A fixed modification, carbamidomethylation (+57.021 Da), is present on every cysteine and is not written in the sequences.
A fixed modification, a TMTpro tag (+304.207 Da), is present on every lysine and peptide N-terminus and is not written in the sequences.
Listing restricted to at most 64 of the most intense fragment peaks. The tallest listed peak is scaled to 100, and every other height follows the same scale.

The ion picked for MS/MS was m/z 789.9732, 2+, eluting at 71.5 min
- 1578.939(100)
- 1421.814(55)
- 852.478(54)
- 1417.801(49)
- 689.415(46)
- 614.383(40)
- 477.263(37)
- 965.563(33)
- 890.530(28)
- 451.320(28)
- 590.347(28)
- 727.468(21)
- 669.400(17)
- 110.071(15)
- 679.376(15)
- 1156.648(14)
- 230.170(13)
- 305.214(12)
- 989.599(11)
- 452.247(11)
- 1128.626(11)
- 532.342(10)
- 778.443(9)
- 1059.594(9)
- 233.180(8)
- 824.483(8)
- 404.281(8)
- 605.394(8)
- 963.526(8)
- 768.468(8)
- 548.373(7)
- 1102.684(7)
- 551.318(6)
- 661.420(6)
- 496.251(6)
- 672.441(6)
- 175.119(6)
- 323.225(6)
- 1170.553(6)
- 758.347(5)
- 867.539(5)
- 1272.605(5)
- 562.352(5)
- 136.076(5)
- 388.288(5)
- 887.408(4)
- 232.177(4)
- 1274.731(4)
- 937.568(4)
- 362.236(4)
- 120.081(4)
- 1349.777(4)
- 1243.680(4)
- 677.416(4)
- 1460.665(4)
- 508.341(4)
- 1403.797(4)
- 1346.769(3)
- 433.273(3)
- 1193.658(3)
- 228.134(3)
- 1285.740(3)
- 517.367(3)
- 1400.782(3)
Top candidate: GDIVYIYK, probability 99%
Modifications: only the fixed ones | Calculated monoisotopic mass: 1577.9314 Da | Precursor mass error: +0.3 ppm | Intensity explained: 56% | Cleavages seen: 7 of 7 | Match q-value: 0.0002
Peaks accounted for: immonium Y = 136.076 | intact tag = 305.214 | b1 = 362.236 | y1 = 451.320 | b2 = 477.263 | a3 = 562.352 | b3 = 590.347 | y2 = 614.383 | a4 = 661.420 | b4 = 689.415 | y3 = 727.468 | a5 = 824.483 | b5 = 852.478 | y4 = 890.530 | a6 = 937.568 | b6 = 965.563 | y5 = 989.599 | y6 = 1102.684 | b7 = 1128.626 | precursor = 1578.939

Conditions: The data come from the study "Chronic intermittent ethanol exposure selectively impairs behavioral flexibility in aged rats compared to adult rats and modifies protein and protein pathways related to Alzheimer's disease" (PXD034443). Origin (species): Rattus norvegicus. Sample conditions: material: hippocampus; time: aged (70 weeks old at start); tmt mix: ethanol gavage and water gavage rats; fraction: 8. Cleavage enzyme: trypsin. The peptides were measured on Q Exactive HF.